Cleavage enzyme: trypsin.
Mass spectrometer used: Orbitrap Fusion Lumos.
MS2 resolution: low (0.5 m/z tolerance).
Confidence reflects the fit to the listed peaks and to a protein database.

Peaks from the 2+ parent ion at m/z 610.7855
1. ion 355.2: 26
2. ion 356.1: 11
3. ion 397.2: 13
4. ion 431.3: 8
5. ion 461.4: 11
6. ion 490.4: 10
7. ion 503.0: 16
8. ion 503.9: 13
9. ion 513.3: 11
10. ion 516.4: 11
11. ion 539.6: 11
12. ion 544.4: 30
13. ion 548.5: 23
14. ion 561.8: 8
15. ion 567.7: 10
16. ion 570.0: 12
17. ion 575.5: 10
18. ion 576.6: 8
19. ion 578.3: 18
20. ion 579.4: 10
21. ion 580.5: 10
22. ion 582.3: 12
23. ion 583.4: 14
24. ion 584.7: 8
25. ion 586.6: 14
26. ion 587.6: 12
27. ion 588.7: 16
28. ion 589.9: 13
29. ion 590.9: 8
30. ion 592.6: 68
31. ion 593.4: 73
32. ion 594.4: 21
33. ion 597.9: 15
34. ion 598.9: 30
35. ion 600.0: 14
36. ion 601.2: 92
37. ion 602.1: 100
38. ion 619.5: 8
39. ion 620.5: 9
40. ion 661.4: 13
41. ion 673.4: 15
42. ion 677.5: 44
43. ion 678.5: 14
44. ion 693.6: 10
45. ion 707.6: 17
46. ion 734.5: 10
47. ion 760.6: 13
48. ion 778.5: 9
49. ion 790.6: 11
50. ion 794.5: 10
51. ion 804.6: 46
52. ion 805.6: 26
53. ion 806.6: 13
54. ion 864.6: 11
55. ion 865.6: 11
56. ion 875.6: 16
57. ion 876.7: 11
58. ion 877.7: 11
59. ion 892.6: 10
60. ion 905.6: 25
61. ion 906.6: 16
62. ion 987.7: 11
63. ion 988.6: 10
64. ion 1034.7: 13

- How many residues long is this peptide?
  Peptide length = 12 residues.

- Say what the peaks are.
  y5 at 461.4, y6 at 548.5, y7 at 677.5, y8 at 790.6, y9 at 905.6, y10 at 1034.7, b4 at 431.3, b5 at 544.4, b6 at 673.4, b10 at 987.7, a5 at 516.4, p-H2O^2 at 602.1, y7 isotope at 678.5, y9 isotope at 906.6

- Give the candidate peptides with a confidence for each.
    DAEDIESGGISK | 99%

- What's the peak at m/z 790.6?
  m/z 790.6, ion y8, the last 8 residues (IESGGISK), charge 1+.

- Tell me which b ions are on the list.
  b4, b5, b6 and b10.

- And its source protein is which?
  ATP-binding cassette transporter (SmABCG15, D8SJZ1), residues 794 to 805.